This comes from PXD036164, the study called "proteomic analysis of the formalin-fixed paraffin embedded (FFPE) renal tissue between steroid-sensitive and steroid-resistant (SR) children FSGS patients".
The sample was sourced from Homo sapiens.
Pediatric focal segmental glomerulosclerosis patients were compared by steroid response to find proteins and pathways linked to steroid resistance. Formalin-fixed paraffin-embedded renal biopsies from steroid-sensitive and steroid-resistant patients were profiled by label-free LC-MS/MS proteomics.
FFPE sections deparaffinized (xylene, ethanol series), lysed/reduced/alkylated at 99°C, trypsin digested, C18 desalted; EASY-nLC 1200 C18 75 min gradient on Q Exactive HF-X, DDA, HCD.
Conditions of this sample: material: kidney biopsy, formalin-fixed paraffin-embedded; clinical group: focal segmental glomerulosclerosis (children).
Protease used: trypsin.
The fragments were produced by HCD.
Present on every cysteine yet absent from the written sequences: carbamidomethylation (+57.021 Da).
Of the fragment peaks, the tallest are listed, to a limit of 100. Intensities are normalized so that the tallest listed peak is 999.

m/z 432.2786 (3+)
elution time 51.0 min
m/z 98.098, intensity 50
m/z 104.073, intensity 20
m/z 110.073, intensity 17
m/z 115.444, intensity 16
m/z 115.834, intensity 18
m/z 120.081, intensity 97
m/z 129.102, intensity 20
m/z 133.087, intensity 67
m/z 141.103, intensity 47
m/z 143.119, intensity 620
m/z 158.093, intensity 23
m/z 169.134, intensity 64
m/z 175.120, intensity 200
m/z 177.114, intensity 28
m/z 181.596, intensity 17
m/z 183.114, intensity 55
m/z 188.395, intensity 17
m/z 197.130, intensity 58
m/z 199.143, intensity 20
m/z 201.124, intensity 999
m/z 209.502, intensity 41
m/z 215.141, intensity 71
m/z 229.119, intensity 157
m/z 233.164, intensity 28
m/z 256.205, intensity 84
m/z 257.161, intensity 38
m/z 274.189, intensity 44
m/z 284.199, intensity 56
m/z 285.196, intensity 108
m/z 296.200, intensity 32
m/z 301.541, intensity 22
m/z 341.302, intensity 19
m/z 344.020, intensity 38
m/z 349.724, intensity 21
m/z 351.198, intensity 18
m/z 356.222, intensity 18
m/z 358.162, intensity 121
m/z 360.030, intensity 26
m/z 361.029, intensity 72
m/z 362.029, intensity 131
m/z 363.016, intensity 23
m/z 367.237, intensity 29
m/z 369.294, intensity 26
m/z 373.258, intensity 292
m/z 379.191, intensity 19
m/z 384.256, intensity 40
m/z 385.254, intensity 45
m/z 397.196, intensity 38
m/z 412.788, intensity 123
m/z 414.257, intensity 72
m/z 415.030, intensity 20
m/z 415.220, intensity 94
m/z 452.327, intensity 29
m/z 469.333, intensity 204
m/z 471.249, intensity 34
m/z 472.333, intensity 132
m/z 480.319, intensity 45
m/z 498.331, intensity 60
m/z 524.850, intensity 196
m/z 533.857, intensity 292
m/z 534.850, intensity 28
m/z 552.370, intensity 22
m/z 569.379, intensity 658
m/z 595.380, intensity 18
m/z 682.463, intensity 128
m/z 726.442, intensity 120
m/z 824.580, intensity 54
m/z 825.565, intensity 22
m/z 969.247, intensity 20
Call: DLEIK(+14.02)IPVVVR (90%)
Molecular formula: C60H107N15O16
Theoretical neutral mass: 1293.8020 Da
Error: +9.2 ppm
Share of listed intensity explained: 66%
Peak labels:
175.12 y1
274.19 y2
373.26 y3
472.33 y4
569.38 y5
285.20 y5^2+
682.46 y6
824.58 y7
412.79 y7^2+
469.33 y8^2+
533.86 y9^2+
229.12 b2
358.16 b3
471.25 b4
726.44 b6
158.09 y1-17
257.16 y2-17
524.85 y9-18^2+
201.12 a2
169.13 int(PV-28)
197.13 int(PV)
199.14 int(VV)
256.21 int(IK(+14.02))
296.20 int(PVV)
356.22 int(LEI)
452.33 int(K(+14.02)IPV)
498.33 int(LEIK(+14.02))